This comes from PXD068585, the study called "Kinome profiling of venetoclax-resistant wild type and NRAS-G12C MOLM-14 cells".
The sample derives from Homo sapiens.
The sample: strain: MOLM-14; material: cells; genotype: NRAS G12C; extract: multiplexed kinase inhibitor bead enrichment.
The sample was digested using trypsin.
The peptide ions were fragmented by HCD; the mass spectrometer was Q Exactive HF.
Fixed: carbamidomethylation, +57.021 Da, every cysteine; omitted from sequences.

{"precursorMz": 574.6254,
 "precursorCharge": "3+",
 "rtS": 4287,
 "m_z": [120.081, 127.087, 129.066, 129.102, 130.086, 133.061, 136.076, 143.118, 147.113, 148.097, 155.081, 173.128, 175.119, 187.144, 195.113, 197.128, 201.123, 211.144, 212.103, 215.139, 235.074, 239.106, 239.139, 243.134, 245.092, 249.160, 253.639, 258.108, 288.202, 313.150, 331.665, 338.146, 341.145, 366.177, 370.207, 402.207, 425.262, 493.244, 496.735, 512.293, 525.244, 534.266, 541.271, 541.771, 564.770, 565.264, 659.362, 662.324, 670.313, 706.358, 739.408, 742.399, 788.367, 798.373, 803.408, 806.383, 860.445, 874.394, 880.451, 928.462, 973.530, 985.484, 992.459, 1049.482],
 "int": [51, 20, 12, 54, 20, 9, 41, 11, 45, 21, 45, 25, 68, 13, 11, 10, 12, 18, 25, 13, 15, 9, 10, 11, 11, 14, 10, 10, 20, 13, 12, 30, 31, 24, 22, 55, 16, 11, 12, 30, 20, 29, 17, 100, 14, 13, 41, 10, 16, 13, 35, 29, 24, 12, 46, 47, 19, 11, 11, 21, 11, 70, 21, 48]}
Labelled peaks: 129.10 (y1-H2O), 130.09 (y1-NH3), 147.11 (y1), 331.67 (b6(2+)), 338.15 (b3), 366.18 (b7-H2O(2+)), 370.21 (y7-CH4SO(2+)), 402.21 (y7(2+)), 534.27 (b5), 662.32 (b6), 706.36 (y6), 739.41 (y7-CH4SO), 803.41 (y7), 806.38 (b8)
Peptide matches:
#1 (ac)-AHSPVQSGLPGM(ox)QNLK, 99%
Mods: acetylation on the N-terminus and oxidation on M12; Elemental formula: C73H120N22O24S; Theoretical neutral mass: 1720.8567 Da; Intensity explained: 28%; Bonds covered: 7 of 15; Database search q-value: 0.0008; Source protein: Isoform A of Serine/threonine-protein kinase 24 (STK24, Q9Y6E0-2); Protein's organism: Homo sapiens